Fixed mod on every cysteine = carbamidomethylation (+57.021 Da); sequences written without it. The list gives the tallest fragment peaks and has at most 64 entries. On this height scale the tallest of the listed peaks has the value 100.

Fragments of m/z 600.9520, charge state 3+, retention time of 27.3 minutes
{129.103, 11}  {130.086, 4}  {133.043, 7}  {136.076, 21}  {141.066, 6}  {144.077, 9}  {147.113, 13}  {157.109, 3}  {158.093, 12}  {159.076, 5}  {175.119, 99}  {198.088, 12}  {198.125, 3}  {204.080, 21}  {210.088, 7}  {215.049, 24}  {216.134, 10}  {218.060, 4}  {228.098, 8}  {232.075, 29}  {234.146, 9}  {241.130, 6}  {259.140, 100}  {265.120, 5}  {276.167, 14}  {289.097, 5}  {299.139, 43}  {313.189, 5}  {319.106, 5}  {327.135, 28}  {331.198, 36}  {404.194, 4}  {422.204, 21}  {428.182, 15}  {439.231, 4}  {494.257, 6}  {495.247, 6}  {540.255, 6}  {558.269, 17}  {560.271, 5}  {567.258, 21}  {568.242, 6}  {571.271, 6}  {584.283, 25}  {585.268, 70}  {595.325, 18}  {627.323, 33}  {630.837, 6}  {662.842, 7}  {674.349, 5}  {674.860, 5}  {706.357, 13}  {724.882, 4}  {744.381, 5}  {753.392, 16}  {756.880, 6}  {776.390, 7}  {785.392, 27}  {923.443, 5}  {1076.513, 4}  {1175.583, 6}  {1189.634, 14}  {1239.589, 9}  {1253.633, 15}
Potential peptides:
1. ACGTSAPYM(+15.99)RPVYPSK 99%
Modifications: oxidation on M9
Chemical formula: C78H121N21O24S2
Error: +0.4 ppm
Intensity explained: 35%
Backbone bonds with an ion: 9 of 15
Neutral mass: 1799.834 Da
Assignments: 129.103 y1-H2O, 130.086 y1-NH3, 133.043 C(cam) immonium, 136.076 Y immonium, 147.113 y1, 204.080 a2, 216.134 y2-H2O, 232.075 b2, 234.146 y2, 289.097 b3, 313.189 y3-H2O, 319.106 internal CGT, 331.198 y3, 494.257 y4, 595.325 y10-CH4SO^2, 627.323 y10^2, 662.842 y11^2, 706.357 y12^2, 724.882 y13-CH4SO^2, 753.392 y14-CH4SO^2, 756.880 y13^2, 776.390 y14-H2O^2, 785.392 y14^2, 1189.634 y10-CH4SO, 1253.633 y10

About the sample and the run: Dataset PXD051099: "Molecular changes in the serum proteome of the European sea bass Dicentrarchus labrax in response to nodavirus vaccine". The sample under study is from Dicentrarchus labrax. Sample details: material: blood serum. The digesting enzyme was trypsin. The mass spectrometer used for acquisition was Orbitrap Exploris 480.